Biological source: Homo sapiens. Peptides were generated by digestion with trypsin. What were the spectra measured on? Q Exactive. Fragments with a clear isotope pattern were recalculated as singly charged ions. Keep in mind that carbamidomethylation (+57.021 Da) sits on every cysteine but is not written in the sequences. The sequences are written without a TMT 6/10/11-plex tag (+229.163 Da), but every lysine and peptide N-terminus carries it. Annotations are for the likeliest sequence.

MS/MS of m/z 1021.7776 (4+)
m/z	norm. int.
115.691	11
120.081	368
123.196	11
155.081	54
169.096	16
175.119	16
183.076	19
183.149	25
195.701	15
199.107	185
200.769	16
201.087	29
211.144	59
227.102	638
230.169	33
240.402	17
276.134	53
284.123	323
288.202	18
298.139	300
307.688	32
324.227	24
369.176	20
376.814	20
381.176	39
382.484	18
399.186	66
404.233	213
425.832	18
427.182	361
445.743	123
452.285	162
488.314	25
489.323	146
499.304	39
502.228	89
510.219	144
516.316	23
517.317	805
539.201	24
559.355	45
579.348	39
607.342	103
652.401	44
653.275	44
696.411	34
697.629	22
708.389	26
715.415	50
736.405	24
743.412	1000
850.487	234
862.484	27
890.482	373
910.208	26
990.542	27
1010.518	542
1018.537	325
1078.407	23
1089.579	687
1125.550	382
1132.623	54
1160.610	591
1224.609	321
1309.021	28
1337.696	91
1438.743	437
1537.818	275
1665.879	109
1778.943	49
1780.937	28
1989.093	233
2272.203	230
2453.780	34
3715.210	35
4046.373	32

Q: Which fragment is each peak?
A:
ion	m/z
y(1) +R	175.119
y(2) +I	288.202
y(4) +SL	488.314
y(5) +A	559.355
y(6) +H	696.411
y(8) +PG	850.487
y(9) +C	1010.518
y(10) +D	1125.550
y(11) +V	1224.609
y(12) +L	1337.696
y(13) +T	1438.743
y(14) +V	1537.818
y(15) +Q	1665.879
y(16) +L	1778.943
y(18) +PL	1989.093
y(21) +PGE	2272.203
b(2) +SS	404.233
b(3) +L	517.317
b(5) +PE	743.412
b(6) +F	890.482
b(7) +Q	1018.537
b(8) +A	1089.579
b(9) +A	1160.610
y(7)-NH3	736.405
b(3)-H2O	499.304
a(3)	489.323
a(5)	715.415
a(6)	862.484
a(7)	990.542
a(9)	1132.623
int PG	155.081
int AP	169.096
int EA-H2O	183.076
int LP-CO	183.149
int PE-CO	199.107
int EA	201.087
int LP	211.144
int PE	227.102
int FQ	276.134
int EPG	284.123
int APE	298.139
int PLL	324.227
int AAPE	369.176
int PEPG	381.176
int PEAE	427.182
int PLLQ	452.285
int PEFQ	502.228
int PEPGE	510.219
int PGEPLL	607.342
int PLLQVT	652.401
int PEAEPE	653.275
immonium F	120.081
cleaved tag	230.169

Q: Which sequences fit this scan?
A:
1) SSLPEFQAAPEAEPEPGEPLLQVTLVDCPGHASLIR | confident

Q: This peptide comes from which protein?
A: Selenocysteine-specific elongation factor (EEFSEC, P57772), residues 66 to 101.

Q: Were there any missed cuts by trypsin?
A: No missed cleavages.

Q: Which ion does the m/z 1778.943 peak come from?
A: m/z 1778.943 is labelled y(16), which refers to the last 16 residues (LQVTLVDCPGHASLIR), charge 1+.

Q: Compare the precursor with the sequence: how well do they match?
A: Compared with the calculated m/z (1021.7779), the error amounts to -0.3 ppm.